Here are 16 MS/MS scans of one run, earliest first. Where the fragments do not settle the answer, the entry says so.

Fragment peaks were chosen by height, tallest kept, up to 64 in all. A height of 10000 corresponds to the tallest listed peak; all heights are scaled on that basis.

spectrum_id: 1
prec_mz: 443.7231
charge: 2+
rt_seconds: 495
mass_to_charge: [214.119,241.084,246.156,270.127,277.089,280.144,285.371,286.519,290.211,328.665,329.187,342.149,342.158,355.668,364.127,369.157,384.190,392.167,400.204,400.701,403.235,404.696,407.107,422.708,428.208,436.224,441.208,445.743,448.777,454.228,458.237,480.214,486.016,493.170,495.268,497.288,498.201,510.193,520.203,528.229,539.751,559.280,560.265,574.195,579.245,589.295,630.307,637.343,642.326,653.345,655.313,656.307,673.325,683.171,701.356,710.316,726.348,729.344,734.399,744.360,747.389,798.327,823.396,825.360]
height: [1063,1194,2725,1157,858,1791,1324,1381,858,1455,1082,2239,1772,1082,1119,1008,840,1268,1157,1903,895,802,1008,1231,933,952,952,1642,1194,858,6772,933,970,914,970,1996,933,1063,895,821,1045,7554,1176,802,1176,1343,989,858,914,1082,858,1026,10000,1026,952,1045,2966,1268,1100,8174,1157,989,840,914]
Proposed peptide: AAANTPDAR
Conf.: 99%
Peak annotations:
b3 214.119
y2 246.156
y5++ 280.144
ANTP internal 384.190
y4-NH3 441.208
y4 458.237
y5 559.280
y6-H2O 655.313
y6-NH3 656.307
y6 673.325
y7-H2O 726.348
y7 744.360

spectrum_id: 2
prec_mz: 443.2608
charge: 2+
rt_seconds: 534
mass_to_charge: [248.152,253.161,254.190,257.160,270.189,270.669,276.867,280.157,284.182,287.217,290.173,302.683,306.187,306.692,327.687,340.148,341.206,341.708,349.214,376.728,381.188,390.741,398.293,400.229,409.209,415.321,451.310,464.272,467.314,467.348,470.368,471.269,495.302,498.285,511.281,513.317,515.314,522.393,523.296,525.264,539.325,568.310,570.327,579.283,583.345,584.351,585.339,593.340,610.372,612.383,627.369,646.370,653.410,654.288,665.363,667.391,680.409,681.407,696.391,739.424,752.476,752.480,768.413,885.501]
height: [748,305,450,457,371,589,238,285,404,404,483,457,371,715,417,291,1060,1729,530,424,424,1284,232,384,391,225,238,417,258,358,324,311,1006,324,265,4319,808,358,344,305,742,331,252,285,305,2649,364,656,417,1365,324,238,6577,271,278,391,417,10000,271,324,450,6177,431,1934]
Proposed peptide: IRKDPAVS
Conf.: 90%
Peak annotations:
b4-H2O++ 248.152
b4++ 257.160
b2 270.189
b6++ 341.206
b7++ 390.741
b3 398.293
RKD internal 400.229
b4-H2O 495.302
b4 513.317
b5-NH3 593.340
b5 610.372
a6 653.410
b6 681.407

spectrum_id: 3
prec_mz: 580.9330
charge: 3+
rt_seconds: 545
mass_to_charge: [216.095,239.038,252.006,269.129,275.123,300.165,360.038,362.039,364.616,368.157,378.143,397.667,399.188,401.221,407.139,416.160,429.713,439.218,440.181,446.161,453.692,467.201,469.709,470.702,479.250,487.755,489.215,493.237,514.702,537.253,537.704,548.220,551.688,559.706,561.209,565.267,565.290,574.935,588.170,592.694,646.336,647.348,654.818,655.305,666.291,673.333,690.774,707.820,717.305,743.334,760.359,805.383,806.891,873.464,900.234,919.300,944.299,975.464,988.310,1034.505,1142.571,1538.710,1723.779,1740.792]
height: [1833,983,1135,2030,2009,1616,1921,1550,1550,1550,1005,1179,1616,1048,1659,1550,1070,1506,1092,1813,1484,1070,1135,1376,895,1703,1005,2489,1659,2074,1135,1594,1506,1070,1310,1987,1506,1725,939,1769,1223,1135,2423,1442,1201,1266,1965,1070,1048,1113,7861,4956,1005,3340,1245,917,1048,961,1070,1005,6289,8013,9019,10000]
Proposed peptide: MATEHHGTTETTEAPK
Conf.: 90%
Peak annotations:
y8-H2O++ 429.713
y15+++ 537.253
b10++ 548.220
precursor-H2O+++ 574.935
y6 646.336
y12++ 654.818
y15++ 805.383
y10 1034.505
y14 1538.710
precursor 1740.792

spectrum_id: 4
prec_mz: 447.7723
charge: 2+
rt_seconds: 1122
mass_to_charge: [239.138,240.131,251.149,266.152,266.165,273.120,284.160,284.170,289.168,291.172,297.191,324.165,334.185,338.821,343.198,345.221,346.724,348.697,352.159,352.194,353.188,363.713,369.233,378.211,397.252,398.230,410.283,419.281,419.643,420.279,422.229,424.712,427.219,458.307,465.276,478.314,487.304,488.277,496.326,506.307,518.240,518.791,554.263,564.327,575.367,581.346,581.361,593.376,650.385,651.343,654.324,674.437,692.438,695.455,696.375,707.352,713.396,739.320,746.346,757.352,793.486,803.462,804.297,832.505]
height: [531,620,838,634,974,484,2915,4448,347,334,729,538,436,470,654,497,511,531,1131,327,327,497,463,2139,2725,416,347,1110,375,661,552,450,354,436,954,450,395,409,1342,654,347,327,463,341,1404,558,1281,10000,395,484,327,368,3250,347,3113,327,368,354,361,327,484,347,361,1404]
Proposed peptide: TTVPVLHK
Conf.: 99%
Peak annotations:
LH internal 251.149
b3-H2O 284.160
y2 284.170
y5++ 297.191
y6++ 346.724
y3 397.252
y4-H2O 478.314
y4 496.326
y5 593.376
y6 692.438
y7 793.486

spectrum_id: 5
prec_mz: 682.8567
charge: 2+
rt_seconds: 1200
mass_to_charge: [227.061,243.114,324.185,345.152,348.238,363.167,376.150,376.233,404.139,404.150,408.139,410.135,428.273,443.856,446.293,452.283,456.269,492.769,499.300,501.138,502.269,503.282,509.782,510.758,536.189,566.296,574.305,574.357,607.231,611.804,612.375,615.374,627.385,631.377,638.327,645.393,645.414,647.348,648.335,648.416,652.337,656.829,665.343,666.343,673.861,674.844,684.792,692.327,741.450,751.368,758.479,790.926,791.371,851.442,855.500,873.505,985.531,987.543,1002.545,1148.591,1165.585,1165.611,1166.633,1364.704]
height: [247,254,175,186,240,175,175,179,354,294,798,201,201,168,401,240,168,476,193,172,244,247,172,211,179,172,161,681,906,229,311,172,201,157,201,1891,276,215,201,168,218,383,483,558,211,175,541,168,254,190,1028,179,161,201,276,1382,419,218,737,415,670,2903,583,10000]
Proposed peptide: AQYEEVARRSR
Conf.: 99%
Peak annotations:
b3-H2O 345.152
b3 363.167
y8-H2O++ 492.769
y9-H2O++ 574.305
y4 574.357
y5-H2O 627.385
y10-H2O++ 638.327
y5 645.393
y10++ 647.348
precursor-H2O++ 673.861
b7 791.371
y7-H2O 855.500
y7 873.505
y8-NH3 985.531
y8 1002.545
y9-NH3 1148.591
y9 1165.611
precursor 1364.704

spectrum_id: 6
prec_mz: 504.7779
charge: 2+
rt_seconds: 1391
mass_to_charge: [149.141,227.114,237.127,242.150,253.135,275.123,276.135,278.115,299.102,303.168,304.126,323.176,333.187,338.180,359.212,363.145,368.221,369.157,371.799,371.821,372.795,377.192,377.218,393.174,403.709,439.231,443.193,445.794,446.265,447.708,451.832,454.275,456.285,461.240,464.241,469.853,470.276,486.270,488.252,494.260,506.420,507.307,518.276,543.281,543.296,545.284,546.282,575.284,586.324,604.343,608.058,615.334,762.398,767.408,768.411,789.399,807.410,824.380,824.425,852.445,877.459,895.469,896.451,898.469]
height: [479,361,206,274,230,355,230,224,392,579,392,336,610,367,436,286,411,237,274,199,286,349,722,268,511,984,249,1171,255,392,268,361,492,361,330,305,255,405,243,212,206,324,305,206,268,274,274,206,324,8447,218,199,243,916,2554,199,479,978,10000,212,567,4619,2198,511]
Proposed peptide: IAGYTGLASR
Conf.: 99%
Peak annotations:
b3 242.150
y3 333.187
AGYT internal 393.174
y8-H2O++ 403.709
y9-H2O++ 439.231
y4 446.265
y5-NH3 486.270
b5-H2O 488.252
y6-H2O 586.324
y6 604.343
y7 767.408
y8-NH3 807.410
y8 824.425
y9-H2O 877.459
y9 895.469

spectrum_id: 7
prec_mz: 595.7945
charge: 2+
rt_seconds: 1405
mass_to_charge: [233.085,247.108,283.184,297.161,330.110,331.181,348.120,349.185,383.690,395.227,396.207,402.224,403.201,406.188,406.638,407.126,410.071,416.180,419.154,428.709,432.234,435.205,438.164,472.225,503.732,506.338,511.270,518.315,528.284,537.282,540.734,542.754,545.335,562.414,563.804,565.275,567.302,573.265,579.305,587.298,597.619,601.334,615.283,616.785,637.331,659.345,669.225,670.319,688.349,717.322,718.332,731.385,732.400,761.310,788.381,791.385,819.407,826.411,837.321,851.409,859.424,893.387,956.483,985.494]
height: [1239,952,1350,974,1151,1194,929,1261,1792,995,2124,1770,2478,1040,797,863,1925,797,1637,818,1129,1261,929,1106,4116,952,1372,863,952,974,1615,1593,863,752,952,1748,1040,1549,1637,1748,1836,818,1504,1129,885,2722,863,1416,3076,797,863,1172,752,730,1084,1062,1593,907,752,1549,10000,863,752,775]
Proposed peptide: ALM(ox)AENALDAR
Conf.: 99%
Peak annotations:
M(ox)AE-H2O internal 330.110
M(ox)AE internal 348.120
b4 403.201
y9++ 503.732
y6 659.345
b7 717.322
y7 788.381
y8 859.424

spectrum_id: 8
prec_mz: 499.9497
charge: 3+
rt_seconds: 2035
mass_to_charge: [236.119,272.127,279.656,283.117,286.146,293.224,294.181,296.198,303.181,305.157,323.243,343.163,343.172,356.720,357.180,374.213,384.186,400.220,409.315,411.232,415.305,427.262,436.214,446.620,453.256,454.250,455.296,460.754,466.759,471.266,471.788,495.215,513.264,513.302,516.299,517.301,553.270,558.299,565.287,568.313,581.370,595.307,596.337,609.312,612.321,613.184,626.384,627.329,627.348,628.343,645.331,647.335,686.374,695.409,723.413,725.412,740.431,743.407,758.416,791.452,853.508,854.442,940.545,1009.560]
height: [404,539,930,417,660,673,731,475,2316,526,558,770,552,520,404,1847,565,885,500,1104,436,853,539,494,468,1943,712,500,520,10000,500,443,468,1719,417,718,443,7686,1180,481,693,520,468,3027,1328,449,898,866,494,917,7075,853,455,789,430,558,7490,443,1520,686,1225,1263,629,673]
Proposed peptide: IKVGDLNLSSPAGAR
Conf.: 99%
Peak annotations:
y6++ 279.656
y3 303.181
b3-H2O 323.243
DLN internal 343.163
y4 374.213
KVGD internal 400.220
b8++ 427.262
y5 471.266
b5 513.302
y6 558.299
b6 626.384
y7-H2O 627.329
y7 645.331
b7-NH3 723.413
b7 740.431
y8 758.416
b8 853.508
y9-H2O 854.442
b9 940.545
b10-H2O 1009.560

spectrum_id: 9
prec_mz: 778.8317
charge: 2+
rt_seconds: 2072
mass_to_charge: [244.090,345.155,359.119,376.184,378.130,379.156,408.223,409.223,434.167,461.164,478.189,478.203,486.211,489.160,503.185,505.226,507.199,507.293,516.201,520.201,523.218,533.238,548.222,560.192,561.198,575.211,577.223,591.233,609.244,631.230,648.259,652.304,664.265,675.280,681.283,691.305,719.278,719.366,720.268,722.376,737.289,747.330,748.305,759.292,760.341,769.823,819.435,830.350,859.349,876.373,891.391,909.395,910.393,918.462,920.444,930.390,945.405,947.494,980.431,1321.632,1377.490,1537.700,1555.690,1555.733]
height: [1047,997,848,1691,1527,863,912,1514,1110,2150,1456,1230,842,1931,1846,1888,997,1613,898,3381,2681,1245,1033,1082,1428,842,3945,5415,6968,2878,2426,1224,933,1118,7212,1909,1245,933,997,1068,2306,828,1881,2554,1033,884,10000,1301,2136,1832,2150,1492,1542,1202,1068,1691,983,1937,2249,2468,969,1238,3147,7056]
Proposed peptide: QDDFAAEVASM(ox)TGQA
Conf.: 99%
Peak annotations:
b2 244.090
b3 359.119
y4 376.184
DDF internal 378.130
M(ox)TGQ internal 434.167
b4-NH3 489.160
y5 523.218
b5-NH3 560.192
b5 577.223
b6-NH3 631.230
b6 648.259
y7-NH3 664.265
y7 681.283
b7-H2O 759.292
precursor-H2O++ 769.823
b8-NH3 859.349
b8 876.373
y9-H2O 891.391
y9 909.395
y9 iso1 910.393
b9-NH3 930.390
y10 980.431
Probably mixed in: FSQDMQPTNVFGGK, 2+, precursor 778.36. Ions: y4 408.223, b4 478.189, y5 507.293, y7 722.376, b6 737.289, y8 819.435, y9 947.494

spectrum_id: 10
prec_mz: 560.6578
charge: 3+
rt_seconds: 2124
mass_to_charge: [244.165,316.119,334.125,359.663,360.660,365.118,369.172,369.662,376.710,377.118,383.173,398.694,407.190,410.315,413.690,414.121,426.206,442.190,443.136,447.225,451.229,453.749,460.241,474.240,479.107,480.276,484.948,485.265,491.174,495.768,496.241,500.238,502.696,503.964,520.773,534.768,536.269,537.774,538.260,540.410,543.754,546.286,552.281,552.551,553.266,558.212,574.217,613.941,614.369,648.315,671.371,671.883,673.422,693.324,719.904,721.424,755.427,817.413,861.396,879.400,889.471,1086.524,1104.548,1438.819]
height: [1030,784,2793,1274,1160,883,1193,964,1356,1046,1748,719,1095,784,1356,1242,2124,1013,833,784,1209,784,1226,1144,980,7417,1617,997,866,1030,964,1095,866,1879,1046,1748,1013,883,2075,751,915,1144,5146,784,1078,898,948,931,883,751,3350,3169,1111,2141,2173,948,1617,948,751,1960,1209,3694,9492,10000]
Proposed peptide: GLAPDQTLVLVNGARR
Conf.: 60%
Peak annotations:
y13+++ 480.276
y12++ 671.371
y13++ 719.904
y14++ 755.427
y13 1438.819

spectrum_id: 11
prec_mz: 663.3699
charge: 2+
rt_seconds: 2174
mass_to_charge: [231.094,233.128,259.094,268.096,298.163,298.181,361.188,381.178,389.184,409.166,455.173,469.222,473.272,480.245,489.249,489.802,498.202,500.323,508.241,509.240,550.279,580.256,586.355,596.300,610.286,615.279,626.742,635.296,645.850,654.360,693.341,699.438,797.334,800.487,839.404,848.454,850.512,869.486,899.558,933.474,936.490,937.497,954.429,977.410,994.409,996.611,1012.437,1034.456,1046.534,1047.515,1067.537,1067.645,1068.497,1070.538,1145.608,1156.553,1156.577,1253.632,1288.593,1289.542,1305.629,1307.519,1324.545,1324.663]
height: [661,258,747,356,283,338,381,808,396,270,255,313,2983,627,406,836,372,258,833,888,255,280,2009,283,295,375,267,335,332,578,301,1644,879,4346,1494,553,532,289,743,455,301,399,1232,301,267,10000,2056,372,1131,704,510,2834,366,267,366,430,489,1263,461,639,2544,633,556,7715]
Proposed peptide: EEAPVTLLPTGAK
Conf.: 99%
Peak annotations:
a2 231.094
b2 259.094
b4-H2O 409.166
y5 473.272
y10-H2O++ 489.802
b5-H2O 508.241
y6 586.355
precursor-H2O++ 654.360
y7 699.438
y8 800.487
y9 899.558
y10 996.611
y11 1067.645

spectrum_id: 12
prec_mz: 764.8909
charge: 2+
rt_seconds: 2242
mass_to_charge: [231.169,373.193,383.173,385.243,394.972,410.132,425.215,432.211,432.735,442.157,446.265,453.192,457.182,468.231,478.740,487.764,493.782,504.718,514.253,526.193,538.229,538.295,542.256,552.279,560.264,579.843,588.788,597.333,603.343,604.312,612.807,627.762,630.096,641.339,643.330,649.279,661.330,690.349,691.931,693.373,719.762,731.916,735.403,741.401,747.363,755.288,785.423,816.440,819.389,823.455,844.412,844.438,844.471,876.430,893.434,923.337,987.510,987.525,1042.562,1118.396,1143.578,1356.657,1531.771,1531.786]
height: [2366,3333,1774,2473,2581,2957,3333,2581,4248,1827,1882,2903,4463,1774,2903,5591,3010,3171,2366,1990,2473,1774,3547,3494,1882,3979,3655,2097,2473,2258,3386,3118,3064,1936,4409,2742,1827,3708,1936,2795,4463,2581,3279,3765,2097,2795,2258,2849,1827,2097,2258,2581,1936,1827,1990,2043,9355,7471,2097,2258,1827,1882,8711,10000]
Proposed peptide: NNPVIFPPADVM(ox)AK
Conf.: 90%
Peak annotations:
b4 425.215
b5 538.295
y7 747.363
y8 844.412

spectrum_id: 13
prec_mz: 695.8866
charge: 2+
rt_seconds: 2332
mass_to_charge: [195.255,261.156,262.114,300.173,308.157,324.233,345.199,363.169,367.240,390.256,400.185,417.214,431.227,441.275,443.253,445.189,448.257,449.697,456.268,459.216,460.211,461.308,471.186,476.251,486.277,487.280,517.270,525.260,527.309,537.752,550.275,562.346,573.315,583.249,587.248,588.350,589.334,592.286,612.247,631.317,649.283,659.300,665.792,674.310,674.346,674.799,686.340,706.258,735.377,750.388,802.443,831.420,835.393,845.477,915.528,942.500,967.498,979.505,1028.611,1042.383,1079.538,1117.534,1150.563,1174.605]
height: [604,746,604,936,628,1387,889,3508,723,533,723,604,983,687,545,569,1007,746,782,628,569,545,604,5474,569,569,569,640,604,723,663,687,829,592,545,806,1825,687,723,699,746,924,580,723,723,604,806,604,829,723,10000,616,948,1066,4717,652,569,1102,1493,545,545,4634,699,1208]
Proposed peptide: SQFILPTVQTTR
Conf.: 90%
Peak annotations:
b3 363.169
a4 448.257
b4 476.251
b5 589.334
y7 802.443
y8 915.528
y9 1028.611

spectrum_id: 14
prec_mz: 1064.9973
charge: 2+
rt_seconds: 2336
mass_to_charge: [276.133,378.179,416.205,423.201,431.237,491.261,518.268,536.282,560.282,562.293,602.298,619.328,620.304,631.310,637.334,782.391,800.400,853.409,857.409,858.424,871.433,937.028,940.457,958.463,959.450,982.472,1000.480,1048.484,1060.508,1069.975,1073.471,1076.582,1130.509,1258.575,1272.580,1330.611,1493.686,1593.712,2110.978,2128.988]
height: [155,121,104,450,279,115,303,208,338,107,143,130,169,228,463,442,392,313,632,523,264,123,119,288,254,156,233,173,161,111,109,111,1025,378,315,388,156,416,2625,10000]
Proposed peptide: QFFLTYAQGDTPEAEQQR
Conf.: 99%
Peak annotations:
b2 276.133
b3 423.201
y3 431.237
b4-H2O 518.268
b4 536.282
y4 560.282
b5-H2O 619.328
b5-NH3 620.304
y5 631.310
b5 637.334
b6-H2O 782.391
b6 800.400
b7-H2O 853.409
y7 857.409
b7 871.433
y8-H2O 940.457
y8 958.463
b8-NH3 982.472
y9 1073.471
y10 1130.509
y11 1258.575
b11 1272.580
y14 1593.712
precursor 2128.988

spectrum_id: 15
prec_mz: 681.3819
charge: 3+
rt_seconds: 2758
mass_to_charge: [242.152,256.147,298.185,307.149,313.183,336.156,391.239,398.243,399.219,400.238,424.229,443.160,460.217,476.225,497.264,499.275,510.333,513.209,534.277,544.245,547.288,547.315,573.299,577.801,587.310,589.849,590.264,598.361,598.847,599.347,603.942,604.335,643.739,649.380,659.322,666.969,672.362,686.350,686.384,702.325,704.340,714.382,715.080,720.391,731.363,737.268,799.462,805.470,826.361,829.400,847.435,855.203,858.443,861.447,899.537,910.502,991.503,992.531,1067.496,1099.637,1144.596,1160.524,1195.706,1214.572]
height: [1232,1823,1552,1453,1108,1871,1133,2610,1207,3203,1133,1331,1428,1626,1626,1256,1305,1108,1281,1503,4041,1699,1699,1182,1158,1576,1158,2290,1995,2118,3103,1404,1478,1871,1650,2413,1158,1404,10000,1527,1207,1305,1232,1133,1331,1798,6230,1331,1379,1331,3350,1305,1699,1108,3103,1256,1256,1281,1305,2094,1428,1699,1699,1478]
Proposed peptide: LQAAYATQPVTVLPISVDR
Conf.: 90%
Peak annotations:
b2 242.152
b3 313.183
YAT internal 336.156
y7-H2O++ 391.239
y7++ 400.238
PVTVL internal 510.333
b5 547.288
y11-NH3++ 589.849
y11++ 598.361
y6 686.384
y7 799.462
b8 847.435
b11 1144.596
y11 1195.706

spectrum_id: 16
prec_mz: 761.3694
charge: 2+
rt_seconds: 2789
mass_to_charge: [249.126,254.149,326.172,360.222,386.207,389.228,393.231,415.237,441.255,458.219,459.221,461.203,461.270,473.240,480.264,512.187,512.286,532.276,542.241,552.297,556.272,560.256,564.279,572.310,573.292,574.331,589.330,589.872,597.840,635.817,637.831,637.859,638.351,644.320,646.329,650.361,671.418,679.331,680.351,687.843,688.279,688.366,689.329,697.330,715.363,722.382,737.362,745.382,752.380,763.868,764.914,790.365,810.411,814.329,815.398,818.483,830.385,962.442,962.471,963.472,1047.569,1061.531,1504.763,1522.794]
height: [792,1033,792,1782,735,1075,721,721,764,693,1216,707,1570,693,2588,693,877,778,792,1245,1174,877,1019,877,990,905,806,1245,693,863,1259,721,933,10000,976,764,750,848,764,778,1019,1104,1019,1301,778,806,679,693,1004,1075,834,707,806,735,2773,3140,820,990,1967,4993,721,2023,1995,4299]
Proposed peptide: FSPEVFTYASFAR
Conf.: 99%
Peak annotations:
PEV internal 326.172
y3 393.231
b4 461.203
PEVF internal 473.240
y4 480.264
y11-NH3++ 635.817
y11++ 644.320
y12-NH3++ 679.331
y12++ 687.843
b6-H2O 689.329
y6-NH3 697.330
precursor-H2O++ 752.380
b7-H2O 790.365
y7 815.398
y8 962.471
y9 1061.531

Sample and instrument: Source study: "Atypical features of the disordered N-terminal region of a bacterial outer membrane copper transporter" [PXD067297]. Sample source (organism): Caulobacter vibrioides NA1000. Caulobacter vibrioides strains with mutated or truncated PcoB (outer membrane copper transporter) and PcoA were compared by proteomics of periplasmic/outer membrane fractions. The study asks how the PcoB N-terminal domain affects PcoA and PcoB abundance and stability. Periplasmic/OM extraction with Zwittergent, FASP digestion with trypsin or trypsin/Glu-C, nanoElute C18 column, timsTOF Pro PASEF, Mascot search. The sample: strain: NA1000; medium: PYE. Proteins were digested with trypsin. The instrument in this experiment was timsTOF Pro.